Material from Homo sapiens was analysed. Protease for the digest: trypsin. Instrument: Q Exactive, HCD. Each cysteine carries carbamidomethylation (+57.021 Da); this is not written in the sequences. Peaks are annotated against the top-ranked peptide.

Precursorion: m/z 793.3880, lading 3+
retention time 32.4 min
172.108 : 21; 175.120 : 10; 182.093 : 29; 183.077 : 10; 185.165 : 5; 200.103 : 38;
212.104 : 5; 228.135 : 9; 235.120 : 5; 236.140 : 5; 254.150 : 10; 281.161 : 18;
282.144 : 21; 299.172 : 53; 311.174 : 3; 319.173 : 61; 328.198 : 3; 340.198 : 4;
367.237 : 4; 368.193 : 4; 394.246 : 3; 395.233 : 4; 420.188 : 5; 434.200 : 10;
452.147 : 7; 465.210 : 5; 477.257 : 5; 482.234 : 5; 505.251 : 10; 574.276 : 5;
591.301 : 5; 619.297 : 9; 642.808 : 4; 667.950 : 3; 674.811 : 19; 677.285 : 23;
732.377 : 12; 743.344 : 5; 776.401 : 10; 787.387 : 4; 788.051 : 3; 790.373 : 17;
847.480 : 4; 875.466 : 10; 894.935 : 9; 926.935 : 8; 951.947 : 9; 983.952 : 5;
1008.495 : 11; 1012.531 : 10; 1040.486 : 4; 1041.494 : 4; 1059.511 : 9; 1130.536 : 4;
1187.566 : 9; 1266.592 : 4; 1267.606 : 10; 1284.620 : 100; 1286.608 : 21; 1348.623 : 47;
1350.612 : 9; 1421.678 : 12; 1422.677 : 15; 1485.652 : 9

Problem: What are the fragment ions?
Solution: 175.120 y1, 319.173 y3, 434.200 y4, 677.285 y6, 790.373 y7, 1348.623 y13, 674.811 y13^2, 1485.652 y14, 743.344 y14^2, 926.935 y18^2, 983.952 y19^2, 1040.486 y20^2, 200.103 b2, 299.172 b3, 1059.511 y10-CH4SO, 1187.566 y12-CH4SO, 1284.620 y13-CH4SO, 1421.678 y14-CH4SO, 894.935 y18-CH4SO^2, 1008.495 y20-CH4SO^2, 182.093 b2-H2O, 183.077 b2-NH3, 281.161 b3-H2O, 282.144 b3-NH3, 394.246 b4-H2O, 395.233 b4-NH3, 776.401 b8-H2O, 875.466 b9-H2O, 1012.531 b10-H2O, 172.108 a2, 787.387 precursor-H2O^3, 212.104 internal PN, 228.135 internal IN, 235.120 internal HP, 311.174 internal PNV, 368.193 internal GPNV, 1422.677 y14-CH4SO 13C

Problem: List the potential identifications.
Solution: QAVINGPNVHPGASM[Oxidation]VINEDGSR (confidence 99%)

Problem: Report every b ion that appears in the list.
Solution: b2 and b3.

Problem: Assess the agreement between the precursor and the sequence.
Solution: Referenced to the computed m/z of 793.3888, the error is -1.0 ppm.